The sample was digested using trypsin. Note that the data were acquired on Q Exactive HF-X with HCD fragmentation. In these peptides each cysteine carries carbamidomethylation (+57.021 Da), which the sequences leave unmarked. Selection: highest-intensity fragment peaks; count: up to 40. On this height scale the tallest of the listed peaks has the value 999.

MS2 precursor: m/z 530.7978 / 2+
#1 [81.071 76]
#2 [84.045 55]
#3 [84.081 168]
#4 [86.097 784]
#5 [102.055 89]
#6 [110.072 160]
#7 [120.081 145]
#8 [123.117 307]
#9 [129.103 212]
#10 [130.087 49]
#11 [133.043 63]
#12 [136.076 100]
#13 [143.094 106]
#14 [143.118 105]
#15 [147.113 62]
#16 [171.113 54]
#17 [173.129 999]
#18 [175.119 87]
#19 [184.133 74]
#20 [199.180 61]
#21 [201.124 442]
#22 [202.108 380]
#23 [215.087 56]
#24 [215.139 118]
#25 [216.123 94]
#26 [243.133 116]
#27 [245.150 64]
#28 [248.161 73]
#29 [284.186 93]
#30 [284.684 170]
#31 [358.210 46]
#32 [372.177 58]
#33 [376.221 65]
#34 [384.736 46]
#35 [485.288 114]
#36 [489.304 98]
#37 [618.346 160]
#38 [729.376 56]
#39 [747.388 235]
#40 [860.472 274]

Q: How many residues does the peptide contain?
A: 9 residues long.

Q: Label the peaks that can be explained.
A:
m/z 84.045: imm. E-H2O
m/z 84.081: imm. K-NH3
m/z 86.097: imm. L/I
m/z 102.055: imm. E
m/z 129.103: y1-H2O
m/z 130.087: y1-NH3
m/z 147.113: y1
m/z 173.129: a2
m/z 201.124: b2
m/z 215.139: internal-LE-CO
m/z 243.133: internal-LE
m/z 248.161: y2
m/z 358.210: y3-H2O
m/z 372.177: internal-LEE
m/z 376.221: y3
m/z 489.304: y4
m/z 618.346: y5
m/z 729.376: y6-H2O
m/z 747.388: y6
m/z 860.472: y7

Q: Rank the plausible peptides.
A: SLLEELQTK (99%)

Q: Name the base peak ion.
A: That's a2 at m/z 173.129, in other words the first 2 residues (SL), charge 1+, minus CO.

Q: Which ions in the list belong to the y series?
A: y1, y2, y3, y4, y5, y6 and y7.